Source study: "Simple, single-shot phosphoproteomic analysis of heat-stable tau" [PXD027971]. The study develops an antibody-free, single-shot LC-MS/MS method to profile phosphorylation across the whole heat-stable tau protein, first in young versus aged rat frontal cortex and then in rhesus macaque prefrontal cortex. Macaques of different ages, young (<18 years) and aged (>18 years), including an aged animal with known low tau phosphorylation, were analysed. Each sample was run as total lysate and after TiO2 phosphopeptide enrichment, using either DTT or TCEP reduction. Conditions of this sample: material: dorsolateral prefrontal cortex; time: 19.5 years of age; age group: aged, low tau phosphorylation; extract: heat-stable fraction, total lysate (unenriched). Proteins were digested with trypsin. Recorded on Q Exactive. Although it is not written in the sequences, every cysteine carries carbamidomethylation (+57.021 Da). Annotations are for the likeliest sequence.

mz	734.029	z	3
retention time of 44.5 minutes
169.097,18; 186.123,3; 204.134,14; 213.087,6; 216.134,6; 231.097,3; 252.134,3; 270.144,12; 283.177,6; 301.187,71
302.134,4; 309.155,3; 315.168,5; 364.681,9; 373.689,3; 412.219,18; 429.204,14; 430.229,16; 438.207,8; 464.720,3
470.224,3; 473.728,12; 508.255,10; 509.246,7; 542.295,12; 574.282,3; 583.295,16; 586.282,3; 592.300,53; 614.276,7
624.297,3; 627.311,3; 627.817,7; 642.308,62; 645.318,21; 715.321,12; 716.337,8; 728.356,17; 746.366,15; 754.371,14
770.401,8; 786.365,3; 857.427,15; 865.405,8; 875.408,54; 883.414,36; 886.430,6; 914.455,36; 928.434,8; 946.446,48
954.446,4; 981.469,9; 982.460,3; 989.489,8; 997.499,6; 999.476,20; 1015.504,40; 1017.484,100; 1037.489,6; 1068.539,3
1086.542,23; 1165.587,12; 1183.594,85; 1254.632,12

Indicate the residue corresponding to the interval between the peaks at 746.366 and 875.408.
The interval measures 129.042 and matches glutamate (E), residue mass 129.043.

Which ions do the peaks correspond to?
204.13 [y2 +GK], 301.19 [y3 +P], 430.23 [y4 +E], 642.31 [y6 +PD], 770.40 [y7 +K], 857.43 [y8 +S], 914.46 [y9 +G], 1015.50 [y10 +T], 508.26 [y10++], 1086.54 [y11 +A], 1183.59 [y12 +P], 592.30 [y12++], 1254.63 [y13 +A], 627.82 [y13++], 186.12 [b2 +KG], 315.17 [b3 +E], 574.28 [b6 +GTT], 645.32 [b7 +A], 746.37 [b8 +T], 373.69 [b8++], 875.41 [b9 +E], 438.21 [b9++], 946.45 [b10 +A], 473.73 [b10++], 1017.48 [b11 +A], 509.25 [b11++], 283.18 [y3-H2O], 412.22 [y4-H2O], 624.30 [y6-H2O], 997.50 [y10-H2O], 1068.54 [y11-H2O], 1165.59 [y12-H2O], 583.30 [y12-H2O++], 169.10 [b2-NH3], 627.31 [b7-H2O], 364.68 [b8-H2O++], 429.20 [b9-H2O++], 928.43 [b10-H2O], 464.72 [b10-H2O++], 999.48 [b11-H2O], 989.49 [a11], 728.36 [precursor-NH3+++], 213.09 [internal PD], 216.13 [internal SK], 231.10 [internal TE], 252.13 [internal PAT-H2O], 270.14 [internal PAT], 302.13 [internal ATE], 470.22 [internal KPDE], 542.30 [internal PATGSK]

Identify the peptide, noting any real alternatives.
KGEGTTATEAAPATGSKPDEPGK - firm, 99%

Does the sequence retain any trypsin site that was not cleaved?
Missed cleavage count: 1; located after K1.

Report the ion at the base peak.
m/z: 1017.484 | Ion: b11 | Description: the first 11 residues (KGEGTTATEAA), charge 1+

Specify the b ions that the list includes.
b2, b3, b6, b7, b8, b9, b10 and b11.